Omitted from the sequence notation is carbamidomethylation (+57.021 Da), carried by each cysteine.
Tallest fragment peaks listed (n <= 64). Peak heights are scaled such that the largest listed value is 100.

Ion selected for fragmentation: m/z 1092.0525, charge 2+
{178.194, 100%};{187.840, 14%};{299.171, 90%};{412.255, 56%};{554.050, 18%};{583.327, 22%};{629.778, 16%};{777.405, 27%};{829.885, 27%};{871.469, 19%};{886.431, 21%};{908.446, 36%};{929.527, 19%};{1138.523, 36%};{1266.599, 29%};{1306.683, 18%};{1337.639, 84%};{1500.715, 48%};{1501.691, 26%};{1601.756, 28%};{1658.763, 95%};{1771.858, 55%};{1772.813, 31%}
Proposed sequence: GLQIIGTYAQTEMGHGTHLR
Est. probability: 99%
PTMs: none; Theoretical neutral mass: 2182.0953 Da; Intensity explained: 72%; Protein: Peroxisomal acyl-coenzyme A oxidase 1 (ACOX1, Q15067); Residues: 129-148; Protein's organism: Homo sapiens
Peak identities: 583.33 [y5]; 777.41 [y7]; 908.45 [y8]; 1138.52 [y10]; 1266.60 [y11]; 1337.64 [y12]; 1500.72 [y13]; 1601.76 [y14]; 1658.76 [y15]; 829.89 [y15++]; 1771.86 [y16]; 886.43 [y16++]; 299.17 [b3]; 412.26 [b4]

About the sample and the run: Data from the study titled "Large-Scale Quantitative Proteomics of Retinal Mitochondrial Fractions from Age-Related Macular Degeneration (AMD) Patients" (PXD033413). Sample source (organism): Homo sapiens. Proteins were cut into peptides with trypsin. MS used: Orbitrap Fusion Lumos.